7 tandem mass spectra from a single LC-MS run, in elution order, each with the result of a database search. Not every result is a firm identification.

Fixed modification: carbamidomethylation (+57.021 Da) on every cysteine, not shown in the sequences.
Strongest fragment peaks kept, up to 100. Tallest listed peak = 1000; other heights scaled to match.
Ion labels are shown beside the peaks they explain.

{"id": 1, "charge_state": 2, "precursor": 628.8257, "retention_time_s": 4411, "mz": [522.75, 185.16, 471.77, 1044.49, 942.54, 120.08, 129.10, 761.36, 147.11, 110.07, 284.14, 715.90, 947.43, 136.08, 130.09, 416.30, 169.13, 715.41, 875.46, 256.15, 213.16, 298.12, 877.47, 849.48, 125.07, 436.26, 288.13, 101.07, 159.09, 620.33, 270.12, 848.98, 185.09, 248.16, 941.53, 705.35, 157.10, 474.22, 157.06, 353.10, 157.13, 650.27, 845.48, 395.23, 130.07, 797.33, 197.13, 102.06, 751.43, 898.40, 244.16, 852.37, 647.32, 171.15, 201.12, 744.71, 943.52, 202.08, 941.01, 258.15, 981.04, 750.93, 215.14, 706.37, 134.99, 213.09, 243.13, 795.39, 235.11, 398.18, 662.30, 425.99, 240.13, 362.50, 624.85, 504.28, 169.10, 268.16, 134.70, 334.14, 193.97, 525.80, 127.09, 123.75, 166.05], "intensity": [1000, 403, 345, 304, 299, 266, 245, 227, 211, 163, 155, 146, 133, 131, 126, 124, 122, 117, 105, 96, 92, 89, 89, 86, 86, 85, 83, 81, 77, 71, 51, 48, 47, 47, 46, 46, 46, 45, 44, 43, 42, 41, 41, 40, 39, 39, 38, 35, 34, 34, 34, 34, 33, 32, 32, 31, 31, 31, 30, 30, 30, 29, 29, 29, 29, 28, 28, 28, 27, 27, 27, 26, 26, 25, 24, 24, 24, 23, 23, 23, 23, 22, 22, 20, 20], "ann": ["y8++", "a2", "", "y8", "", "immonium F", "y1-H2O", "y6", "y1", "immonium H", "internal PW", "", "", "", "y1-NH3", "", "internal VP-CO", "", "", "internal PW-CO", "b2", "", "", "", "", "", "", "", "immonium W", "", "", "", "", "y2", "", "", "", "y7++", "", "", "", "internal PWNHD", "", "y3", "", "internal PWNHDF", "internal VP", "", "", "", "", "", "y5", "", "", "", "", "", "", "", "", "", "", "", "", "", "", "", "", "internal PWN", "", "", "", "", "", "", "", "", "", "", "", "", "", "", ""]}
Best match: LVPWNHDFTK - confident
Explained intensity: 52%
Residues whose order the peaks leave open: L1-V2, H6-D7

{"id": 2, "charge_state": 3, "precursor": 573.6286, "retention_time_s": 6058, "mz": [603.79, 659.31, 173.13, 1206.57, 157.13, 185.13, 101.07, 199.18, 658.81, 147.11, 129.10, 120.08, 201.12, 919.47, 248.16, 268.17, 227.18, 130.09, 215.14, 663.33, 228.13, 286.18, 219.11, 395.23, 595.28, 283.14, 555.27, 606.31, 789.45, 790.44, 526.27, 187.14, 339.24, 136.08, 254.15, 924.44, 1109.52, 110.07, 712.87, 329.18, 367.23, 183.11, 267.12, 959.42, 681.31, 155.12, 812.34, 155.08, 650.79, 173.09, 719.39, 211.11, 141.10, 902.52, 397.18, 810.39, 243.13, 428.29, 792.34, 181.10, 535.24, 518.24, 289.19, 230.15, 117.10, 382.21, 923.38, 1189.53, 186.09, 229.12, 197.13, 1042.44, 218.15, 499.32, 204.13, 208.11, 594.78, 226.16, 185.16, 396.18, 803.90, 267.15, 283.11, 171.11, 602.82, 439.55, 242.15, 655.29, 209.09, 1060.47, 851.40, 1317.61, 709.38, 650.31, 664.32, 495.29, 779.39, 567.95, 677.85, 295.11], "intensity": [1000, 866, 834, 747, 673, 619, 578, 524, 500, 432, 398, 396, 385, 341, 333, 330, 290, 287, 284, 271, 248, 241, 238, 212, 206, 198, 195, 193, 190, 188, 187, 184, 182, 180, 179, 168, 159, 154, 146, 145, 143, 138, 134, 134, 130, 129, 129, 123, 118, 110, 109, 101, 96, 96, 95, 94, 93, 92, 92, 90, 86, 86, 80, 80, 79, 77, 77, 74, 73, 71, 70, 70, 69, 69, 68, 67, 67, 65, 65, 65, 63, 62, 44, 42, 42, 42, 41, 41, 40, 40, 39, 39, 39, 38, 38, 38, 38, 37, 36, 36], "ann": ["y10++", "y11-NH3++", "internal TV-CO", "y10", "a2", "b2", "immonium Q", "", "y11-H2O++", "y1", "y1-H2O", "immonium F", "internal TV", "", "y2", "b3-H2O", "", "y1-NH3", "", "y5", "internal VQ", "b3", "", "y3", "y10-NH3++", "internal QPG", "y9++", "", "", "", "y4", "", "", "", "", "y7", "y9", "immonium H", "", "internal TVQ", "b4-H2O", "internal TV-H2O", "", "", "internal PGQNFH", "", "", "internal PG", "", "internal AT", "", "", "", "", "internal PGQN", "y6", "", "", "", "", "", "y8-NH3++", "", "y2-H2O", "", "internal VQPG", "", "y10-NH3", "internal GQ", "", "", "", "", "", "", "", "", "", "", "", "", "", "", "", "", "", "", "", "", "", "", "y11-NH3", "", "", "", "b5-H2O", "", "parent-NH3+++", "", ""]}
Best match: LATVQPGQNFHMFTK - confident
Explained intensity: 66%
Residues whose order the peaks leave open: L1-A2, V4-Q5, G7-Q8

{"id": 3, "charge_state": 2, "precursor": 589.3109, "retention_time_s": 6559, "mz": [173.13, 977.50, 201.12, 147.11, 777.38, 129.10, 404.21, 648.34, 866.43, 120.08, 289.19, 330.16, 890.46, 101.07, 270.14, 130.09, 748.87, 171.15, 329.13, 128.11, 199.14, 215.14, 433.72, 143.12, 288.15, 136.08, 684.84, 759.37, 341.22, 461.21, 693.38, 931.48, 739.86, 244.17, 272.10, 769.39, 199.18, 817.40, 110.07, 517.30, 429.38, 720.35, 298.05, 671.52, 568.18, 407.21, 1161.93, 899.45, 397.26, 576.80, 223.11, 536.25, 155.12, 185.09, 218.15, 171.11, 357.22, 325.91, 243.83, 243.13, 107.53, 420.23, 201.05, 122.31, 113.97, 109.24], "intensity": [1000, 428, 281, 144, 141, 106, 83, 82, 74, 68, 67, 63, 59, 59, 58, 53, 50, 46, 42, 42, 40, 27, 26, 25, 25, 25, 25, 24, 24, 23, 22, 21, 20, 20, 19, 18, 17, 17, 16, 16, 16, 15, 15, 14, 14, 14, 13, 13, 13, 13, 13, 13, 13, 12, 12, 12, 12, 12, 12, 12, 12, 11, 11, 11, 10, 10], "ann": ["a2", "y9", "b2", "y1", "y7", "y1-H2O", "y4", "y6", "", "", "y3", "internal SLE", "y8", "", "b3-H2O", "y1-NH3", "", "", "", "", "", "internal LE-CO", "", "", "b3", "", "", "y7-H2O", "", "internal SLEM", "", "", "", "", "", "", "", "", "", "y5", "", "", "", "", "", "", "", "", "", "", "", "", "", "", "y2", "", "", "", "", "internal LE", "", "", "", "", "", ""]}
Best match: TVSLEMLDAAK - confident
Explained intensity: 73%
Residues whose order the peaks leave open: T1-V2

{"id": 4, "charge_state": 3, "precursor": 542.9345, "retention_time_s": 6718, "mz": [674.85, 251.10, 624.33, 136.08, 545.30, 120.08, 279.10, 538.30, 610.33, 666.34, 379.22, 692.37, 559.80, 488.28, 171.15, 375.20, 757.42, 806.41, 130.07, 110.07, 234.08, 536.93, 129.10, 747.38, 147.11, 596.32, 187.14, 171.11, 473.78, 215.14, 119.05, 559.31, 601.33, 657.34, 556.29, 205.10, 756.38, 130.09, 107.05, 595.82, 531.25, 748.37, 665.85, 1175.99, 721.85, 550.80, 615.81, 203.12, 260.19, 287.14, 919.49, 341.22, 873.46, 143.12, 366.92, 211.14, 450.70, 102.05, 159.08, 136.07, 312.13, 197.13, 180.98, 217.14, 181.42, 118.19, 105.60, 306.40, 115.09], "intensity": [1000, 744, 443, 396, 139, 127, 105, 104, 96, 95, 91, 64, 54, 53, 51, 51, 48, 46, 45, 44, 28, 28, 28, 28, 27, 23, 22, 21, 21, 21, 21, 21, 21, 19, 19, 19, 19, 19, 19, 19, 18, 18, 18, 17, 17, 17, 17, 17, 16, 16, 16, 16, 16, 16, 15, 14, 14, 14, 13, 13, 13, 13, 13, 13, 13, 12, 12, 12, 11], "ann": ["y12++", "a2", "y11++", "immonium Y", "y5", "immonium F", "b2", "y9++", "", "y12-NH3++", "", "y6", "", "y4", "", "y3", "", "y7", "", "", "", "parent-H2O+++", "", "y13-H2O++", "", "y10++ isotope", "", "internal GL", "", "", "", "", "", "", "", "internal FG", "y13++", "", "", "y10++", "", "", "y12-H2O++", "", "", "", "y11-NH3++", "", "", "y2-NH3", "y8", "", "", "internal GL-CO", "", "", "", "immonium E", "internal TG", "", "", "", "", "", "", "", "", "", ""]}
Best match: N[+0.9840]YTGDRLNFGLARE - confident
Explained intensity: 78%
Residues whose order the peaks leave open: A12-E14

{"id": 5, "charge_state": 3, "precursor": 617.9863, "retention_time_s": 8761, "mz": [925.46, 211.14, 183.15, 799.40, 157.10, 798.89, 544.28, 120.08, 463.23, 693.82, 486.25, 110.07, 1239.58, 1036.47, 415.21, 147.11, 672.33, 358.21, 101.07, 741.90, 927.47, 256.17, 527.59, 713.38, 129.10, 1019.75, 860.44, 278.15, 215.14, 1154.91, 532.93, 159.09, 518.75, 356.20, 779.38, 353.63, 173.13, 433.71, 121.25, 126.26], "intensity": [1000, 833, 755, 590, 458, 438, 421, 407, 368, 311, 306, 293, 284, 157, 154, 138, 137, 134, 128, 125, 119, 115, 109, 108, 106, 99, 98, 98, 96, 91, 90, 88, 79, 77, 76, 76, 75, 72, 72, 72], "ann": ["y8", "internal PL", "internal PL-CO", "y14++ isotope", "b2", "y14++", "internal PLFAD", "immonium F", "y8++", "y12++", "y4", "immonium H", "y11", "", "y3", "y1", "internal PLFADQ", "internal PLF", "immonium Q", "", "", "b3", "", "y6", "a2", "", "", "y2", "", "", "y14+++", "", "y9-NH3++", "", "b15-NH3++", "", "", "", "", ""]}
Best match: VGVPLFADQPDNIAHMK - confident
Explained intensity: 85%
Residues whose order the peaks leave open: V1-G2, P4-L5, A7-Q9, P10-D11, N12-I13

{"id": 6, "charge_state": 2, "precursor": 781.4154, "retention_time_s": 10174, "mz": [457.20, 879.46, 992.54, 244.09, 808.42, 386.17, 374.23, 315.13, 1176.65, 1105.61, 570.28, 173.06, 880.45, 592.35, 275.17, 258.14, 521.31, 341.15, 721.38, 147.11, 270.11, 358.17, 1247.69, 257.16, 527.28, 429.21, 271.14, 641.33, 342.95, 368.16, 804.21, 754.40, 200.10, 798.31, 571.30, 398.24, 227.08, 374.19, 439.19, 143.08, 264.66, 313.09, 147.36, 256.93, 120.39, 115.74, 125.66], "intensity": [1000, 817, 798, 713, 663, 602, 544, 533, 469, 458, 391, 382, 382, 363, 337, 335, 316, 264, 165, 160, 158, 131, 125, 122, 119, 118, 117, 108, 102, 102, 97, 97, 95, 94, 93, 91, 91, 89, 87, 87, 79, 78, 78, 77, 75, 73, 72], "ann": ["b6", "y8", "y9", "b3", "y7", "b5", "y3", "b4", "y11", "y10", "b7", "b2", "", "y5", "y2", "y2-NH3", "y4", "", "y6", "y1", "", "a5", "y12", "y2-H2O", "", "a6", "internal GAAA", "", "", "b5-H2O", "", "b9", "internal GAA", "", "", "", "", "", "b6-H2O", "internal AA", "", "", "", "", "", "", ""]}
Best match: DGAAAAILASEAFVQK - confident
Explained intensity: 82%
Residues whose order the peaks leave open: D1-G2

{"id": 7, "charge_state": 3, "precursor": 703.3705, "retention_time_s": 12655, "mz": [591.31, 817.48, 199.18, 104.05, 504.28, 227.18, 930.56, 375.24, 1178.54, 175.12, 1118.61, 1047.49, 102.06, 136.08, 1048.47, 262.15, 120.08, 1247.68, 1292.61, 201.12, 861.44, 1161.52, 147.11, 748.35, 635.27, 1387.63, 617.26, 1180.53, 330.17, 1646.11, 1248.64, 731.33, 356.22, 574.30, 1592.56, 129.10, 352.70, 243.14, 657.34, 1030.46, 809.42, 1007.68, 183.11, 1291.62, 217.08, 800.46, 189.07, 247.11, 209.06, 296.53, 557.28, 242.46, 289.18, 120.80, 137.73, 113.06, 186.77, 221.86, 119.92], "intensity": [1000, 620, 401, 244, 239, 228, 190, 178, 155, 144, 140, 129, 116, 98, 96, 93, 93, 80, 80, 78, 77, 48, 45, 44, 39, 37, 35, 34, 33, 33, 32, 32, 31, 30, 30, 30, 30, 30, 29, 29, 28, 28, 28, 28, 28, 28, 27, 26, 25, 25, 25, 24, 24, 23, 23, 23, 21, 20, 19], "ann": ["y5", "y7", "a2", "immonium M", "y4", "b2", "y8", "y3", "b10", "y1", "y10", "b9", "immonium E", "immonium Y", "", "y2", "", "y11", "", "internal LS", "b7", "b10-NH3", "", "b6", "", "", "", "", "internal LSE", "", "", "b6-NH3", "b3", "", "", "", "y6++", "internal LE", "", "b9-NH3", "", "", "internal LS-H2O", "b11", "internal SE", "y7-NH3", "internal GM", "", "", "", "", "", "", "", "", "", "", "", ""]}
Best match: LLEYNN[+0.9840]IEGMILLSELSR - possible; alternatively LLEYN[+0.9840]NIEGMILLSELSR - possible
These differ only in where the modification sits.

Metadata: The specimen is from Homo sapiens. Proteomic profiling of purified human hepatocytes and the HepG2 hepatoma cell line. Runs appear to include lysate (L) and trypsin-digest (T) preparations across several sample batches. Sample details: method: Q Exactive, LC-MS/MS. Fragment ions were generated by HCD.